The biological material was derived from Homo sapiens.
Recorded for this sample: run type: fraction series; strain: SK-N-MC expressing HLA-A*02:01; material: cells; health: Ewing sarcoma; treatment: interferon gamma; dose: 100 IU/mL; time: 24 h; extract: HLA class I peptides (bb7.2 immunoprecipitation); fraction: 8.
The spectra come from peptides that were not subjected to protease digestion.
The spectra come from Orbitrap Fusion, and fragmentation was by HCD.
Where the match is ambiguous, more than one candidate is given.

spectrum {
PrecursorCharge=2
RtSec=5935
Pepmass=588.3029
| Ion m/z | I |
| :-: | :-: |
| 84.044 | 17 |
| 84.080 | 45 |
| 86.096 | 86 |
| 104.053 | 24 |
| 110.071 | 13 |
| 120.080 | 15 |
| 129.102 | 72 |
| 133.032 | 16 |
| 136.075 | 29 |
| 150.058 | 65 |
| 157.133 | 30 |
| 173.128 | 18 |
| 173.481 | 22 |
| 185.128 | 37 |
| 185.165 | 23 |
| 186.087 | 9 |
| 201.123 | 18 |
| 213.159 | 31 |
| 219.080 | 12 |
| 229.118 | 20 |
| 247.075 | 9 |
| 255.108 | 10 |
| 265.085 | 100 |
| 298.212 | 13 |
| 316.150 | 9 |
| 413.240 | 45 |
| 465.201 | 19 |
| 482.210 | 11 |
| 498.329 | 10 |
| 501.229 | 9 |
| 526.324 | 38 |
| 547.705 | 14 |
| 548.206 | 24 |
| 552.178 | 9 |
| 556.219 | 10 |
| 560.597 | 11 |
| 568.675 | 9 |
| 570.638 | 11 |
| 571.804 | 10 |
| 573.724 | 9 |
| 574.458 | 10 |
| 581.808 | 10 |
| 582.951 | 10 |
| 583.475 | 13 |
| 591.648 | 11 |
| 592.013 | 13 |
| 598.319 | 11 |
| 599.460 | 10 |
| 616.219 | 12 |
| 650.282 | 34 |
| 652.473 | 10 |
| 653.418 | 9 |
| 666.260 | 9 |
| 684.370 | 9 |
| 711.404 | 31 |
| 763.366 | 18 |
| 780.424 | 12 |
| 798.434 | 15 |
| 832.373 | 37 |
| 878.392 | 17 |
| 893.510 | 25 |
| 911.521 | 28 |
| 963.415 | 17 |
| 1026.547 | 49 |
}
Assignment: ALIDLGQSIDM (almost certain, 99%)
Elemental formula: C50H86N12O18S
Error: +0.7 ppm
Matched intensity: 57%
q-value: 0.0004
From protein: Mitotic checkpoint serine/threonine-protein kinase BUB1 (BUB1, O43683)
Residues: 943-953
Observed mass: 1174.591 Da
Assignments: {"265.085": "y2", "86.096": "immonium L/I", "150.058": "y1", "1026.547": "b10", "413.240": "b4", "526.324": "b5", "185.128": "b2", "650.282": "y6", "711.404": "b7", "157.133": "a2", "911.521": "b9", "893.510": "b9-H2O", "104.053": "immonium M", "229.118": "ID internal", "465.201": "y4", "201.123": "SI internal", "173.128": "SI-CO internal", "763.366": "y7", "84.044": "immonium Q-NH3", "878.392": "y8", "798.434": "b8", "298.212": "b3", "780.424": "b8-H2O", "498.329": "a5", "186.087": "GQ internal", "247.075": "y2-H2O", "316.150": "SID internal"}